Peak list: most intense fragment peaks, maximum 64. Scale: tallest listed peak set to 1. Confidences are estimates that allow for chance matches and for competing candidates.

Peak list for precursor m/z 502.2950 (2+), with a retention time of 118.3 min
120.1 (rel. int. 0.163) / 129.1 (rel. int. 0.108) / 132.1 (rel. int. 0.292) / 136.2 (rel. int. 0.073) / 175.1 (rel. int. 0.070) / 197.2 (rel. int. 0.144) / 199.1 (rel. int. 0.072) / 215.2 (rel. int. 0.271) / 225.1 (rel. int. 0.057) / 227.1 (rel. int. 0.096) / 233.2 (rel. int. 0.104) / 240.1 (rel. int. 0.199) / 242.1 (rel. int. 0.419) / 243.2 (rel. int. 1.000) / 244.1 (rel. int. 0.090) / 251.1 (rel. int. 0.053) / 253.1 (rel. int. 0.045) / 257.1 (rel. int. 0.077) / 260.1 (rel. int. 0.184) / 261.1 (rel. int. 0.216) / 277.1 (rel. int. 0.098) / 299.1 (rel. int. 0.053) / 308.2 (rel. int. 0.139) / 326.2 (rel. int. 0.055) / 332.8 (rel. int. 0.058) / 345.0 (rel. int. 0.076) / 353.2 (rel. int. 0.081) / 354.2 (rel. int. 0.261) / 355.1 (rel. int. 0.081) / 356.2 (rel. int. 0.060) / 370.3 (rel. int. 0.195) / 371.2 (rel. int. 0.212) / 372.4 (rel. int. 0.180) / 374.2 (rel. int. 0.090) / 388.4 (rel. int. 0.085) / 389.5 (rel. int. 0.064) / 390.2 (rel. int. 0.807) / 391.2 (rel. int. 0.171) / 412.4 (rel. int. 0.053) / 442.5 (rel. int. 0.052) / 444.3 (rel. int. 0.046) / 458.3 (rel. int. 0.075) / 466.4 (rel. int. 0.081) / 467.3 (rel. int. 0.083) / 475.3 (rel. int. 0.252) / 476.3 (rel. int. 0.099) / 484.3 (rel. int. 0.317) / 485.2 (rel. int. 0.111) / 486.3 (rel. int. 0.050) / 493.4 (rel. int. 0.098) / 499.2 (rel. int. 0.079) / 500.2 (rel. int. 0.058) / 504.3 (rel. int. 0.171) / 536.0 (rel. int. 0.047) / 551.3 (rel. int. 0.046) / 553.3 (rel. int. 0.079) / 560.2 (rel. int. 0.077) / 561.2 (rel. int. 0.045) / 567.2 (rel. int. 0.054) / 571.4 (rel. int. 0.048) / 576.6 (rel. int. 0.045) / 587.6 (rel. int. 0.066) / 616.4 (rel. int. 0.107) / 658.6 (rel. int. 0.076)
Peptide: IEFLIQQL, 0.98
Chemical formula: C48H78N10O13; Error: +0.5 ppm; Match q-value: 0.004; Observed mass: 1002.575 Da; Residues whose order the peaks leave open: I1-E2
Ions assigned: {"y1 +L": 132.1, "y2 +Q": 260.1, "b2 +IE": 243.2, "b3 +F": 390.2, "b5 +LI": 616.4, "y2-H2O": 242.1, "y3-H2O": 370.3, "y3-NH3": 371.2, "y4-NH3": 484.3, "b2-H2O": 225.1, "a2": 215.2, "a4": 475.3, "parent-H2O^2+": 493.4, "immonium F": 120.1, "b3 13C": 391.2, "y4-NH3 13C": 485.2}

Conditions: Cleaved with trypsin. How were the spectra acquired? On Orbitrap Fusion, using HCD. Fragment m/z values are accurate only to about 0.5.